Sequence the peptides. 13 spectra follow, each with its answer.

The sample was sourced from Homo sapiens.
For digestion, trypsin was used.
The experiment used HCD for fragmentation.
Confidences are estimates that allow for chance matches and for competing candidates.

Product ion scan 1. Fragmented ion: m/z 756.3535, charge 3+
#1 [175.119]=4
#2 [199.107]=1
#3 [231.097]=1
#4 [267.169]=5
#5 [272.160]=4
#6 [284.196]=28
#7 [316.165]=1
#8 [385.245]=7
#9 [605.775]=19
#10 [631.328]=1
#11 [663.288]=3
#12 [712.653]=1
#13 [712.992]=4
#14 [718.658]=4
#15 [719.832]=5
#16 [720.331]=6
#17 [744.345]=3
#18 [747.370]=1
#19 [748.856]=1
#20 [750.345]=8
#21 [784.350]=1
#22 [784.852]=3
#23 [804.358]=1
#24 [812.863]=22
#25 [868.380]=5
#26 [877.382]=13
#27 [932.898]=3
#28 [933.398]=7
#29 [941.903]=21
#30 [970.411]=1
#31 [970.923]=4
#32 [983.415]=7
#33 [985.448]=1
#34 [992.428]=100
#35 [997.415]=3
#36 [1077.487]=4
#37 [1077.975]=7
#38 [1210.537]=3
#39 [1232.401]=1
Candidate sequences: {"(+42.01)-LKTEEGEIDYSAEEGENRR": "95%"}
Marked peaks:
y17++ 992.428
b2 284.196
y14++ 812.863
y16++ 941.903
y10++ 605.775
y15++ 877.382
precursor-H2O+++ 750.345
y17-H2O++ 983.415
y16-NH3++ 933.398
b3 385.245
y12++ isotope 720.331
y15-H2O++ 868.380
y12++ 719.832
b2-NH3 267.169
y1 175.119
y11++ 663.288
y16-H2O++ 932.898
y10 1210.537
y5 631.328
y13++ 784.350
int TE 231.097
y14-NH3++ 804.358
y5++ 316.165

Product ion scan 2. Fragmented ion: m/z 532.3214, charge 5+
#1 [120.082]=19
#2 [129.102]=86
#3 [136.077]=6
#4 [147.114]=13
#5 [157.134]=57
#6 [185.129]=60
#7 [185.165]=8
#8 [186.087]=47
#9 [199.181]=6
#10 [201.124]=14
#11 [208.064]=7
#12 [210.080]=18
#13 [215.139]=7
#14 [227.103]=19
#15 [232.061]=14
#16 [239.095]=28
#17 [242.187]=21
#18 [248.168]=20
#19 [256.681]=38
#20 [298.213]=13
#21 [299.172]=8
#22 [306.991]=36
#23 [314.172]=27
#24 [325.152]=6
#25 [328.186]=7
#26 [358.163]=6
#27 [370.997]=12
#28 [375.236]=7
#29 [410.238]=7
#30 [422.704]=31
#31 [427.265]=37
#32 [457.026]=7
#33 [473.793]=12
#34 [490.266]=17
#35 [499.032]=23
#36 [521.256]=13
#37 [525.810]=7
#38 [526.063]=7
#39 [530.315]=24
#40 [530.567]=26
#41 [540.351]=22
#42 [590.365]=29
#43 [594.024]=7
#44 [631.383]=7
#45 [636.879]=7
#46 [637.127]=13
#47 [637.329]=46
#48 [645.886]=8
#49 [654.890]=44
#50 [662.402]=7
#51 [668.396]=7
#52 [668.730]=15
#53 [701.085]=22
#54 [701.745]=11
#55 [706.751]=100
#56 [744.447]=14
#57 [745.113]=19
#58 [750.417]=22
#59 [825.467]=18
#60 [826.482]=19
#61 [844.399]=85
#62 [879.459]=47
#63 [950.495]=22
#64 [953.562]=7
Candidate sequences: {"LKGQIPEIKQTLEILKYMQKKK": "90%"}
Marked peaks:
y17+++ 706.751
y1-H2O 129.102
y10++ 654.890
b4 427.265
y9++ 590.365
b5 540.351
b2 242.187
y6 825.467
y18+++ 744.447
y1 147.114
int GQI 299.172
y10-H2O++ 645.886
b4-NH3 410.238
y7 953.562
y15+++ 631.383
y5 662.402
imm(Y) 136.077

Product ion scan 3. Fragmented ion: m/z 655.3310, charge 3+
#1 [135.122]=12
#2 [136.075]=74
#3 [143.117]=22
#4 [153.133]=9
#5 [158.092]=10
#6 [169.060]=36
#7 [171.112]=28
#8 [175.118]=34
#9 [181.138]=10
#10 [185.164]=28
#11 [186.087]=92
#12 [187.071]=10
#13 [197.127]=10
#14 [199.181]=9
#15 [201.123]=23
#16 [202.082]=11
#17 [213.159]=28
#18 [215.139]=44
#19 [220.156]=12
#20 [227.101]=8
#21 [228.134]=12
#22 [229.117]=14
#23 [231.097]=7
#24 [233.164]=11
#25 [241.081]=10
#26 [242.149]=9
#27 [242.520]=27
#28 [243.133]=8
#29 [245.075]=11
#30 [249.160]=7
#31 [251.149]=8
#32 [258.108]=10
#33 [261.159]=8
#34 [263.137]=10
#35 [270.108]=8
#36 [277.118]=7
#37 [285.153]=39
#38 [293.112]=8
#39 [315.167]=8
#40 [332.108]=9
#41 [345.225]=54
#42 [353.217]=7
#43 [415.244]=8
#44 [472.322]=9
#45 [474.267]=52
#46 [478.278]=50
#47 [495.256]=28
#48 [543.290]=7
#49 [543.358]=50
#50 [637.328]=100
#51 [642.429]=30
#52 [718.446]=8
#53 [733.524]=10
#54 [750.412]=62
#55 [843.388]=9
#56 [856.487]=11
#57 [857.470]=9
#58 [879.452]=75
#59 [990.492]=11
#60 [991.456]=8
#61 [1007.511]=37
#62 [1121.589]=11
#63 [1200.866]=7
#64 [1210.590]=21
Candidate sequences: {"GQVLNSDELQELYEGLR via the M+1 peak": "90%"}
Marked peaks:
y5 637.328
b2 186.087
y7 879.452
imm(Y) 136.075
y6 750.412
y3 345.225
y4 474.267
int EL-CO 215.139
b3 285.153
y8 1007.511
b2-NH3 169.060
y1 175.118
int VL-CO 185.164
int GL 171.112
b5-NH3 495.256
int VL 213.159
int GL-CO 143.117
int QV 228.134
int DE 245.075
y8-NH3 990.492
int NS 202.082
int QE 258.108
int EG 187.071
a2 158.092
int SDE 332.108
int LQ 242.149
b8 843.388
int EL 243.133
int LNS 315.167
int YE 293.112

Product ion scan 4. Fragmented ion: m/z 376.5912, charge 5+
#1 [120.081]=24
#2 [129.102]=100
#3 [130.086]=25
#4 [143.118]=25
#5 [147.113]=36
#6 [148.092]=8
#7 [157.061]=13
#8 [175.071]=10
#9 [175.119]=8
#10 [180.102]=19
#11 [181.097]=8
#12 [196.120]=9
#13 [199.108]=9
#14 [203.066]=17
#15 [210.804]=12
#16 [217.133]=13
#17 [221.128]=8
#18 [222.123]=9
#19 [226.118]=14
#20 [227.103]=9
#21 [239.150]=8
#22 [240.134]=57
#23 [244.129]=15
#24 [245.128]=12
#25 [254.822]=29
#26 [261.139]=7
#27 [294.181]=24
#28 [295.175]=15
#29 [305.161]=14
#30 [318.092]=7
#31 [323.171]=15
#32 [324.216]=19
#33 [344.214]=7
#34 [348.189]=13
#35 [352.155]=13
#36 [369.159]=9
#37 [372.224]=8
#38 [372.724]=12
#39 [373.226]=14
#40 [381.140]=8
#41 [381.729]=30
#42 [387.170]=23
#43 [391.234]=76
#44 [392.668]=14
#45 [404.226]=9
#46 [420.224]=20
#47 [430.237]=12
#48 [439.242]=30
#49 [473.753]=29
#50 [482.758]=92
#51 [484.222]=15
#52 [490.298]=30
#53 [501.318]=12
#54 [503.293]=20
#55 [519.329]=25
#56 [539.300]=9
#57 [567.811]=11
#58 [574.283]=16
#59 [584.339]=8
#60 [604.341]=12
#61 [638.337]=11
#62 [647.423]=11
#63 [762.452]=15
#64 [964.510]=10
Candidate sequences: {"QKM(+15.99)PEDGLSDDKKPFK": "99%"}
Marked peaks:
y1-H2O 129.102
y8++ 482.758
y3 391.234
b2-NH3 240.134
y1 147.113
y6++ 381.729
y7++ 439.242
y6+++ 254.822
y8-H2O++ 473.753
y4 519.329
y1-NH3 130.086
y2 294.181
b2-H2O++ 120.081
b3-NH3 387.170
y5++ 324.216
int SD 203.066
y6 762.452
int DK 244.129
b4-NH3 484.222
y3-H2O 373.226
b7-H2O++ 392.668
int PF-CO 217.133
int PF 245.128
y7-H2O++ 430.237
y6-H2O++ 372.724
y4-H2O 501.318
y10++ 567.811
y5 647.423
y8 964.510
int SD-CO 175.071
y9++ 539.300
int PE 227.103
int PE-CO 199.108
y3++ 196.120
int DKK 372.224
b2-H2O 239.150
int SDD 318.092

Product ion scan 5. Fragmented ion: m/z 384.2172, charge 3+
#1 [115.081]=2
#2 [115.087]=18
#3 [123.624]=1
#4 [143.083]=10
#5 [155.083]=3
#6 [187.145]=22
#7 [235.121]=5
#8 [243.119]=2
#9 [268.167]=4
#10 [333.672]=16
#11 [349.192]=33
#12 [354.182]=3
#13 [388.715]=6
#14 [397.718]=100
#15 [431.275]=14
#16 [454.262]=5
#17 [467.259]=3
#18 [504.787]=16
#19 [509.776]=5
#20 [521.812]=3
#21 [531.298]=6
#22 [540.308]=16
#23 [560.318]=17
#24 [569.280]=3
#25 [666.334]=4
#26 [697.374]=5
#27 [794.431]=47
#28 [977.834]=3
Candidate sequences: {"AATLPHEQRK": "99%"}
Marked peaks:
y6++ 397.718
y6 794.431
y5++ 349.192
a2 115.087
y4 560.318
y9++ 540.308
y8++ 504.787
y3 431.275
b2 143.083
y6-H2O++ 388.715
y9-H2O++ 531.298
y5 697.374
b5 454.262
int PH 235.121

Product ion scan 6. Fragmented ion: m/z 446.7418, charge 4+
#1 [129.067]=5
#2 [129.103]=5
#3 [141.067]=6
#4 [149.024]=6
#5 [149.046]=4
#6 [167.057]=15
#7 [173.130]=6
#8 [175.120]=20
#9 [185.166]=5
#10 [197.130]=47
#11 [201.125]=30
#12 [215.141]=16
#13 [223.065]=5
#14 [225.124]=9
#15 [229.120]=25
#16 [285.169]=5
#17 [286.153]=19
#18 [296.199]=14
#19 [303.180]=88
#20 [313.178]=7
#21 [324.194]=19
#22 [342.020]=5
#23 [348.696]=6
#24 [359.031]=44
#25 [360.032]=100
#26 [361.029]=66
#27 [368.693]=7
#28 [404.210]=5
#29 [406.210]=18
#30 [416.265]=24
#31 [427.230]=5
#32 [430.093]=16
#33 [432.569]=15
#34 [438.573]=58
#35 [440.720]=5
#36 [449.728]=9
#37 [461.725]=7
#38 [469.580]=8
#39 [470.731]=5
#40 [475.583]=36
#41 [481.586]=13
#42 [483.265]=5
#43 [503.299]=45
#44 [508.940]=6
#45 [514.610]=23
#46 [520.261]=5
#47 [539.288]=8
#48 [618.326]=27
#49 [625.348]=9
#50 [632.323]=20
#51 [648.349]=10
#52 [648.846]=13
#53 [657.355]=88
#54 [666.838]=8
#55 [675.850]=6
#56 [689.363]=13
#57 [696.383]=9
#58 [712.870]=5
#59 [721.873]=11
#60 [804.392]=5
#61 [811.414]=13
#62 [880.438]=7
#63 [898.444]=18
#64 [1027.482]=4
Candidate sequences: {"ELVEPRKQDADSLQR": "99%"}
Marked peaks:
y11++ 657.355
y2 303.180
y11+++ 438.573
y4 503.299
int SL 201.125
y5 618.326
int VE 229.120
y3 416.265
y13+++ 514.610
y1 175.120
b11-H2O++ 632.323
y2-NH3 286.153
b3-H2O 324.194
a2 215.141
y11-NH3++ 648.846
y6 689.363
y12+++ 481.586
y12++ 721.873
y11-H2O++ 648.349
int PRKQD 625.348
int PRKQDA 696.383
b2-H2O 225.124
b9-H2O++ 539.288
int SL-CO 173.130
y7 804.392
y12-H2O++ 712.870
y2-H2O 285.169

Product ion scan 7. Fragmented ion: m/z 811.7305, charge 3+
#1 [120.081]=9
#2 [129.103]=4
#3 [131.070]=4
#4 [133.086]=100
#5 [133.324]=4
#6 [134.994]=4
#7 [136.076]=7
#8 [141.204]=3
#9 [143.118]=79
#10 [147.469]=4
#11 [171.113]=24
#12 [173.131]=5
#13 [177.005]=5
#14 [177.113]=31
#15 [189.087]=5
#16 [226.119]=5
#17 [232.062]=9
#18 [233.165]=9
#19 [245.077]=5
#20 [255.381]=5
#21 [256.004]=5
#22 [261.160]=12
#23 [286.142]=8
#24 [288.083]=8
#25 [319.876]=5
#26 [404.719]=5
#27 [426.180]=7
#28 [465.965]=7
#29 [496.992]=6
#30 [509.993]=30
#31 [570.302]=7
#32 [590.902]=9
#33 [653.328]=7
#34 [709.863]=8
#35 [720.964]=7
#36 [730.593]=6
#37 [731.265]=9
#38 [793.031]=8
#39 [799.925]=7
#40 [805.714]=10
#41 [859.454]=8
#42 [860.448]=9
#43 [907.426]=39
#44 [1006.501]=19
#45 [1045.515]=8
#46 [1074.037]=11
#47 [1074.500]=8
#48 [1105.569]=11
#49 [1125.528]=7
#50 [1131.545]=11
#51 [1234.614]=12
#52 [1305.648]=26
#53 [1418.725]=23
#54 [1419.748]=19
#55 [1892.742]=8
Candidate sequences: {"AVDGDEQWILAEVVSYSHATNK via the M+1 peak": "90%"}
Marked peaks:
a2 143.118
y8 907.426
y12 1305.648
b2 171.113
y13 1418.725
y9 1006.501
y2 261.160
y11 1234.614
y19++ 1074.037
y10 1105.569
y20++ 1131.545
int DGD 288.083
b3 286.142
y15++ 859.454
y13++ 709.863
y18++ 1045.515
imm(Y) 136.076
y12++ 653.328
y5 570.302
int DE 245.077
y1-H2O 129.103

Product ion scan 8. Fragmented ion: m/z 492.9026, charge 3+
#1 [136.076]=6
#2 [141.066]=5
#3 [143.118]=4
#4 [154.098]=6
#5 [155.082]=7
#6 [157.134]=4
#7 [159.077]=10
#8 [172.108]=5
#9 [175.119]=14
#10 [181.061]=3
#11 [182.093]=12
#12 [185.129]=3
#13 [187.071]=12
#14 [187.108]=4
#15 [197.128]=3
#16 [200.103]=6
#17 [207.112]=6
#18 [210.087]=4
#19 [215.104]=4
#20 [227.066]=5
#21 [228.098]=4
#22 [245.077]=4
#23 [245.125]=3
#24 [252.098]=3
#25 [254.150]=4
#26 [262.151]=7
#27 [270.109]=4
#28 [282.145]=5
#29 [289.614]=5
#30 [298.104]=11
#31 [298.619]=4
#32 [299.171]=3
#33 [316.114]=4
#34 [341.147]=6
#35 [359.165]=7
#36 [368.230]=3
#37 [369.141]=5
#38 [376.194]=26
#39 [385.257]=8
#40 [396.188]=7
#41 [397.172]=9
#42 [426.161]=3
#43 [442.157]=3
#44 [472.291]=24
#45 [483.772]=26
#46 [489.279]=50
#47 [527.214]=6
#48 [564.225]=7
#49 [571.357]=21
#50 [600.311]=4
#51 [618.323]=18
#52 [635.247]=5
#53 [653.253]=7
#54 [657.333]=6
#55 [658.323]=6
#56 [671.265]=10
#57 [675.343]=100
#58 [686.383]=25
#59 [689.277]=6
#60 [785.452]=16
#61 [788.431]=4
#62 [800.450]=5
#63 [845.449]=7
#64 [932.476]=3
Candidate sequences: {"EDAAGTSGLGELNSR": "99%"}
Marked peaks:
y6 675.343
y4 489.279
y3 376.194
y5 618.323
y1 175.119
int DA 187.071
b3-H2O 298.104
b8-H2O 671.265
int GT 159.077
y8 845.449
y2 262.151
y3-NH3 359.165
y6-NH3 658.323
int AAG 200.103
b8 689.277
b6-H2O 527.214
y6-H2O 657.333
b4-H2O 369.141
int GT-H2O 141.066
b2-H2O 227.066
y7 788.431
b2 245.077
b3 316.114
y5-H2O 600.311
y9 932.476
b5-H2O 426.161
y2-NH3 245.125

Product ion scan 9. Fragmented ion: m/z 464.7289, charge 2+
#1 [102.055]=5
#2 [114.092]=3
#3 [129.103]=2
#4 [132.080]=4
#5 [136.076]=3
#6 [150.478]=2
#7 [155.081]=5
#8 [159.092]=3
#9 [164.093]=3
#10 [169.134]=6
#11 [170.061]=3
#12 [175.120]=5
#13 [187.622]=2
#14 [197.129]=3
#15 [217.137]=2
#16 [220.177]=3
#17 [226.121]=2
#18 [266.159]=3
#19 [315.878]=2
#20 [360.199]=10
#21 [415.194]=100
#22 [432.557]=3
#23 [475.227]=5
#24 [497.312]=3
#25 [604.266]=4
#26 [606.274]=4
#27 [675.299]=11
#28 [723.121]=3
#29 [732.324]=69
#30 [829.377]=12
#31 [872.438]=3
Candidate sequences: {"VPGAEDNAR": "99%"}
Marked peaks:
y8++ 415.194
y7 732.324
y8 829.377
y6 675.299
y3 360.199
a2 169.134
int PG 155.081
y4 475.227
imm(E) 102.055
y1 175.120
y5 604.266
b2 197.129

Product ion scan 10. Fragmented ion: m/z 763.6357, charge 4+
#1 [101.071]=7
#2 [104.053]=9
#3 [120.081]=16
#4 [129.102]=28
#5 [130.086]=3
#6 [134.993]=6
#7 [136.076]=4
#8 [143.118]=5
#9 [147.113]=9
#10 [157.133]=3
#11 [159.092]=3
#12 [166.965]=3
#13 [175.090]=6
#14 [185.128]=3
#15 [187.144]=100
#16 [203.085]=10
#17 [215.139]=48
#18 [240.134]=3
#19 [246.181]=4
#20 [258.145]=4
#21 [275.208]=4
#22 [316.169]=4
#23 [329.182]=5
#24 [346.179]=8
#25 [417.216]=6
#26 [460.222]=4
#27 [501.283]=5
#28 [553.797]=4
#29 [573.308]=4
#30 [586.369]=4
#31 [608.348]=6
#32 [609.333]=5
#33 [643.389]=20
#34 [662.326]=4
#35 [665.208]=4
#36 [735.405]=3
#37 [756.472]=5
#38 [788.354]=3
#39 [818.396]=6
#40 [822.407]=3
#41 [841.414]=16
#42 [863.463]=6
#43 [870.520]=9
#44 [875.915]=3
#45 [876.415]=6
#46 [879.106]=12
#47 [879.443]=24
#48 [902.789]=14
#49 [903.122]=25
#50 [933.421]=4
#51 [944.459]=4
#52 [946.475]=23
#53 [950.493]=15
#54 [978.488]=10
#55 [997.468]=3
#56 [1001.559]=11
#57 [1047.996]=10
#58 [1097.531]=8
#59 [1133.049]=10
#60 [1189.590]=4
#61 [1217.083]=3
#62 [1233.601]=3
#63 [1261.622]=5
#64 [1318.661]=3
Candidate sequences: {"TLMALGSLAVTKN(+0.98)DGHYRGDPNWFMKK": "99%"}
Marked peaks:
a2 187.144
b2 215.139
y1-H2O 129.102
y24+++ isotope 903.122
y23+++ isotope 879.443
y25+++ 946.475
y22+++ 841.414
imm(F) 120.081
y7 950.493
y24+++ 902.789
y23+++ 879.106
y19++ 1133.049
int MA 203.085
y17++ 1047.996
imm(M) 104.053
y1 147.113
y18++ 1097.531
b3 346.179
int MA-CO 175.090
y13++ 818.396
y14++ isotope 876.415
b4 417.216
int ALGS 329.182
y22++ 1261.622
y2 275.208
int LMA 316.169
int LGS 258.145
y20++ 1189.590
y15++ 933.421
imm(Y) 136.076
y16++ 997.468
y1-NH3 130.086
y14++ 875.915
imm(W) 159.092
y21+++ 822.407
int AL-CO 157.133
int AL 185.128
int LGS-H2O 240.134

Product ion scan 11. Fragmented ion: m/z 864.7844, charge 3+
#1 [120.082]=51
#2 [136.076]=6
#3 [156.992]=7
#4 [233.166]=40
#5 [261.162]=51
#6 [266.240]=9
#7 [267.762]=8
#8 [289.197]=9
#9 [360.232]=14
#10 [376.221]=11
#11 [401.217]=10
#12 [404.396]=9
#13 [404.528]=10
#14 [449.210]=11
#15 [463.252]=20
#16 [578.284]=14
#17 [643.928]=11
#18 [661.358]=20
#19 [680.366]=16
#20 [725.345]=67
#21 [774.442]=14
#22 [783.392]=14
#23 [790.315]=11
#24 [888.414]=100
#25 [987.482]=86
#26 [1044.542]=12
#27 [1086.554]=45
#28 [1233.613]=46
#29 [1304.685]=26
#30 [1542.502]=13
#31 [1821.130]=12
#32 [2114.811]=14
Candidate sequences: {"FLVTAEIAESVQAFVVYFDSTQK": "99%"}
Marked peaks:
y7 888.414
y8 987.482
y6 725.345
imm(F) 120.082
b2 261.162
y10 1233.613
y9 1086.554
a2 233.166
y4 463.252
b6 661.358
b3 360.232
y5 578.284
b7 774.442
y3 376.221
imm(Y) 136.076

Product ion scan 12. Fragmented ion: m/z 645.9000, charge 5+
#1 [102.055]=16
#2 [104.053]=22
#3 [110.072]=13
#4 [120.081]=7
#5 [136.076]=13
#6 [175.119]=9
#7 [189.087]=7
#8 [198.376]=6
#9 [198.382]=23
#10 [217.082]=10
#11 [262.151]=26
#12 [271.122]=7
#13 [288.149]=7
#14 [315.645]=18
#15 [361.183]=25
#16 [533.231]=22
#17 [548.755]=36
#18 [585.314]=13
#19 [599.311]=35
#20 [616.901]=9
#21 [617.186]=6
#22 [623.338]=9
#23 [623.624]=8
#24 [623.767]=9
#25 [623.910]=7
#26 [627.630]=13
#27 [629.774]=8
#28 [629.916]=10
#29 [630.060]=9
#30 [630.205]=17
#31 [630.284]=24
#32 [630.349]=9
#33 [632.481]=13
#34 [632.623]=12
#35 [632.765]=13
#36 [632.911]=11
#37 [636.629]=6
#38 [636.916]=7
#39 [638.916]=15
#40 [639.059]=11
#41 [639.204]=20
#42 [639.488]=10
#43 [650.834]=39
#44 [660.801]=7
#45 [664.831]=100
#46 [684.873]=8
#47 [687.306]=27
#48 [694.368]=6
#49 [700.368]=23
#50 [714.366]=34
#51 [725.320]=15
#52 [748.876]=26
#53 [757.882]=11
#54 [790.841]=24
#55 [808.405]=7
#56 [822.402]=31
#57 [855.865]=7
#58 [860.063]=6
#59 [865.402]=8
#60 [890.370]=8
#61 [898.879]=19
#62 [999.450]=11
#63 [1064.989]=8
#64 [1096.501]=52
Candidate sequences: {"MRPGTGAERGGLM(+15.99)VSEMESHPPSQGPGDGER": "90%"}
Marked peaks:
y11 1096.501
y11++ 548.755
y7 687.306
y3 361.183
y15++ 790.841
y6 630.284
y5 533.231
imm(M) 104.053
y17++ 898.879
y6++ 315.645
imm(E) 102.055
y14++ 725.320
imm(H) 110.072
y10 999.450
y1 175.119
y17-NH3++ 890.370
b2-NH3 271.122
b2 288.149
y13++ 660.801

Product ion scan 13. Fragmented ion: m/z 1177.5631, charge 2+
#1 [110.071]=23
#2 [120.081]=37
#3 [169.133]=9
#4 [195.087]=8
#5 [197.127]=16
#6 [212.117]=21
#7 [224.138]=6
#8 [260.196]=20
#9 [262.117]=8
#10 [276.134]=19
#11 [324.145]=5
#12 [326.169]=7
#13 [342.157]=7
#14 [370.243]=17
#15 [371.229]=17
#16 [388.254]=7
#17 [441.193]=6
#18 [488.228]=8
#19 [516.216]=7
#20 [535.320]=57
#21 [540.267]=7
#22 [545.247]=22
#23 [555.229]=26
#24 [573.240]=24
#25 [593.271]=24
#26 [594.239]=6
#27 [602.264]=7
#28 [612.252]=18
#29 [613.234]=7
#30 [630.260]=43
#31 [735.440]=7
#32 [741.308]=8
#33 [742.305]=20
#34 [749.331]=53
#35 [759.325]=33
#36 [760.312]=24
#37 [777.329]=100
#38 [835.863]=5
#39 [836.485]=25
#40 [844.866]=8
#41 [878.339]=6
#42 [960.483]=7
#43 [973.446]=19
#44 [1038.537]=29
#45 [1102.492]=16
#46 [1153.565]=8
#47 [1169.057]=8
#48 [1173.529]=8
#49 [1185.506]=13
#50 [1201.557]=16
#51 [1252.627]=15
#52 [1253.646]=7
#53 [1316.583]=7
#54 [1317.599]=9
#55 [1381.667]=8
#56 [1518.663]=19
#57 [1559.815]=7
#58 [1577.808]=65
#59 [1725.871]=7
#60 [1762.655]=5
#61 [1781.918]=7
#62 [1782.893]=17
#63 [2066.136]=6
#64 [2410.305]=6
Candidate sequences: {"FNSSHGFPVEVDSDTSIFQLK": "99%"}
Marked peaks:
b7 777.329
y14 1577.808
y4 535.320
a7 749.331
b6 630.260
imm(F) 120.081
b7-H2O 759.325
y9 1038.537
b5-H2O 555.229
y7 836.485
b5 573.240
b7-NH3 760.312
imm(H) 110.071
a5 545.247
y2 260.196
int FQ 276.134
b14 1518.663
b9 973.446
b6-H2O 612.252
y3-H2O 370.243
y3-NH3 371.229
b11 1201.557
b10 1102.492
int PV 197.127
y11 1252.627
int PV-CO 169.133
precursor-NH3++ 1169.057
b16-H2O++ 844.866
y12 1381.667
int HG 195.087
y10 1153.565
b2 262.117
y6 735.440
int HGF 342.157
a6 602.264
y3 388.254
int PVEVD 540.267
b6-NH3 613.234
b12 1316.583
int PVE 326.169